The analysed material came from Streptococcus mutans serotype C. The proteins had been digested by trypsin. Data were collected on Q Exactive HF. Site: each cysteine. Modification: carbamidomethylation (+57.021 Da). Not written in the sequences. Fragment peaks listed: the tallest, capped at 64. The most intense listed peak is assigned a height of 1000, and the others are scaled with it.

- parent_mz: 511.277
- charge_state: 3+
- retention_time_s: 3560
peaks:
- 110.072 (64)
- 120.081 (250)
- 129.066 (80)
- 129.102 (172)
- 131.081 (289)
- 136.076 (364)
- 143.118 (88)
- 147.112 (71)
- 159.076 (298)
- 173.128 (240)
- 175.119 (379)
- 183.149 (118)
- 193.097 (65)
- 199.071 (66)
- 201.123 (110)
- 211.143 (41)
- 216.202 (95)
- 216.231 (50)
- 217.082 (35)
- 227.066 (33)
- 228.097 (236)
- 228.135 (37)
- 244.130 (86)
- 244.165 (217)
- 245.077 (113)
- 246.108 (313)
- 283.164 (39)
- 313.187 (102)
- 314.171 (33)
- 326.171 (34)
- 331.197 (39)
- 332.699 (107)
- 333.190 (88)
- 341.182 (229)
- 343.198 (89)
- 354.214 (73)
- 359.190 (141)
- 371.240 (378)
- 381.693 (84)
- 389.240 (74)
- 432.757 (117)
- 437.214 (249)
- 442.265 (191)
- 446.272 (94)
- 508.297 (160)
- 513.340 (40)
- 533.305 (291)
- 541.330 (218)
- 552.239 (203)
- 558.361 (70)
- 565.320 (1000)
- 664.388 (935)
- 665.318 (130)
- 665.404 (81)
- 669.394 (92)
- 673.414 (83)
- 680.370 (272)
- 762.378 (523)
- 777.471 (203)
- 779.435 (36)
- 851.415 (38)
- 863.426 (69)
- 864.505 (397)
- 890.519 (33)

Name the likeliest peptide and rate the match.
KDVVVQTPLDFDR (prob. 0.99)

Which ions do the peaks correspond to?
175.119: y(1), 437.214: y(3), 552.239: y(4), 665.318: y(5), 762.378: y(6), 381.693: y(6)^2, 863.426: y(7), 244.130: b(2), 343.198: b(3), 442.265: b(4), 541.330: b(5), 669.394: b(6), 326.171: b(3)-17, 513.340: a(5), 314.171: int(DVV), 120.081: imm(F)

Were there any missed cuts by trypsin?
No cut occurred after K1, so the count is 1.

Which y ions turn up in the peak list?
y1, y3, y4, y5, y6 and y7.

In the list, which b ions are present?
b2, b3, b4, b5 and b6.

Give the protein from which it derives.
L-threonine dehydratase (ilvA, A0AAX1K1M0), residues 15 to 27.